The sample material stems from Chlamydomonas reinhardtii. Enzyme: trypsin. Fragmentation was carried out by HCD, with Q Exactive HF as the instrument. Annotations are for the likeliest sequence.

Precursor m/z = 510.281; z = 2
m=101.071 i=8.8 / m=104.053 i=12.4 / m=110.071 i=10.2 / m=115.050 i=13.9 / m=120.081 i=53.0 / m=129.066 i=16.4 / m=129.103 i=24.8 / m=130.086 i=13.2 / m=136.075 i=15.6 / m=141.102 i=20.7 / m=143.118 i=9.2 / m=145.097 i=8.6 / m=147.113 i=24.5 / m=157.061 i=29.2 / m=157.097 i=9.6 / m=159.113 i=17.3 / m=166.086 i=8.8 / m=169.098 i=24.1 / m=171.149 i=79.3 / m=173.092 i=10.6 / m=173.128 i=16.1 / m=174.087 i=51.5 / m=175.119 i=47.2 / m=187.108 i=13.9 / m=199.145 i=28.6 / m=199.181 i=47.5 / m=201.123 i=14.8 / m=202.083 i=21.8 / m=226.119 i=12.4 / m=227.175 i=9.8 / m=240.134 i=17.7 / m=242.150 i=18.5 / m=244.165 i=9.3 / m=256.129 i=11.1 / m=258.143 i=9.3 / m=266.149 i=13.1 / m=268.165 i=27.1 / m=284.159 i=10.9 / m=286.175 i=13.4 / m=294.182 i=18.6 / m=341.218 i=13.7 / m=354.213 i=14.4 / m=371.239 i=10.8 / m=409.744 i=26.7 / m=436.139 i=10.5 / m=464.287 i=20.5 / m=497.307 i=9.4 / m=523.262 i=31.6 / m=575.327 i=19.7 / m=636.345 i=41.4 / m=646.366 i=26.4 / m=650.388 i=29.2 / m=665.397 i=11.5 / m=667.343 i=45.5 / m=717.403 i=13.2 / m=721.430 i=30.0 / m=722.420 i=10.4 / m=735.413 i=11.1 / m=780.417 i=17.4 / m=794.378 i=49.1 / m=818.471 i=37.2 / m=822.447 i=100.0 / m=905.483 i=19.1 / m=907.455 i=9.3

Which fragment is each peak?
120.08,immonium F
174.09,a2
818.47,y8
721.43,y7
650.39,y6
409.74,y8++
129.10,y1-H2O
147.11,y1
202.08,b2
464.29,y4
294.18,y2
240.13,internal ASV-H2O
130.09,y1-NH3
256.13,internal SPA
258.14,internal ASV

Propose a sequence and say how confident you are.
- NSPASVGLFK [0.99]

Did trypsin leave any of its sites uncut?
Missed cleavages: none.

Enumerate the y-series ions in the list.
y1, y2, y4, y6, y7 and y8.